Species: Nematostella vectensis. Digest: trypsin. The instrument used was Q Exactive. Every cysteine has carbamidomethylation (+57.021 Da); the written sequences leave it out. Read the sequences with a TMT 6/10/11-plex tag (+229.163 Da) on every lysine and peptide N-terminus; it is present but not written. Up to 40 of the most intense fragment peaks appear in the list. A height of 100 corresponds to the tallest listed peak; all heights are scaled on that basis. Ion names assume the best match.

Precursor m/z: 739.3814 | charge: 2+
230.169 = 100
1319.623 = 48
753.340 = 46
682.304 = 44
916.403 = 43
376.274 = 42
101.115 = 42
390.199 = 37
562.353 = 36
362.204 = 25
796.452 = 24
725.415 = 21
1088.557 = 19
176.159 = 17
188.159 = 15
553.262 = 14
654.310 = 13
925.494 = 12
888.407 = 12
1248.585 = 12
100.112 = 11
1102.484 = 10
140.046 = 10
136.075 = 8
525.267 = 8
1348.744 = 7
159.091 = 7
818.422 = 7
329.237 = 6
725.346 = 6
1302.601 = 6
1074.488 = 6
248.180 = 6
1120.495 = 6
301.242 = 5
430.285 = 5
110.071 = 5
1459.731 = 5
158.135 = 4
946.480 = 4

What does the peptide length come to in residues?
7 residues long.

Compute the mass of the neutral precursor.
The m/z less the proton mass (1.00728), all multiplied by 2, is 1476.748 Da.

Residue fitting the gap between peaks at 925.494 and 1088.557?
Spacing 163.063 -> tyrosine (Y), residue mass 163.063.

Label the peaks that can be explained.
y1 +K (376.27) | y2 +W (562.35) | y3 +Y (725.42) | y4 +A (796.45) | y5 +E (925.49) | y6 +Y (1088.56) | b1 +C (390.20) | b2 +Y (553.26) | b3 +E (682.30) | b4 +A (753.34) | b5 +Y (916.40) | b6 +W (1102.48) | a1 (362.20) | a2 (525.27) | a3 (654.31) | a4 (725.35) | a5 (888.41) | a6 (1074.49) | immonium Y (136.08) | immonium W (159.09) | cleaved tag (230.17)

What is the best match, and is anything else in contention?
CYEAYWK (confidence 99%)

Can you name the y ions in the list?
y1, y2, y3, y4, y5 and y6.